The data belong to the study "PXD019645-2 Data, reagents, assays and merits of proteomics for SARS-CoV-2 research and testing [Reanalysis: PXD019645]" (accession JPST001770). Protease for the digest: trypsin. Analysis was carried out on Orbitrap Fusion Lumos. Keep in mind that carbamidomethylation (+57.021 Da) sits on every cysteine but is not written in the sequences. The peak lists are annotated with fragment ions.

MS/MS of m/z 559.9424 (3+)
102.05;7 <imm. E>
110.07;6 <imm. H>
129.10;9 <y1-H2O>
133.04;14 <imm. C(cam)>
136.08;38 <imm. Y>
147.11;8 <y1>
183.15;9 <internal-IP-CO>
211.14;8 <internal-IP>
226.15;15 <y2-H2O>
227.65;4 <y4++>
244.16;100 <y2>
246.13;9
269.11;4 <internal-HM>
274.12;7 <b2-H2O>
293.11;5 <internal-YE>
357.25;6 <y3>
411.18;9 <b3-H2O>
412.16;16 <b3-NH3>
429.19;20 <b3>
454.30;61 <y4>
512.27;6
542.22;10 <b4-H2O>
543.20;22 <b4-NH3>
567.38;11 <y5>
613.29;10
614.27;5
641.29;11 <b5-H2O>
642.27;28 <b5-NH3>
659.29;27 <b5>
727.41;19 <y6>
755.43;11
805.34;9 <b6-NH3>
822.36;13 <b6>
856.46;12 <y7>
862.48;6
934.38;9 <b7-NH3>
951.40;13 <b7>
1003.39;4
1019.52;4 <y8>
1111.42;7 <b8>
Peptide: QYHMVYECIPLPK, 99%
Mods: only the fixed ones
Calculated mass: 1676.8055 Da
Error: -0.1 ppm
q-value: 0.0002
Neutral mass: 1676.805 Da
Order not fixed by the main ion series: Q1-H3, M4-V5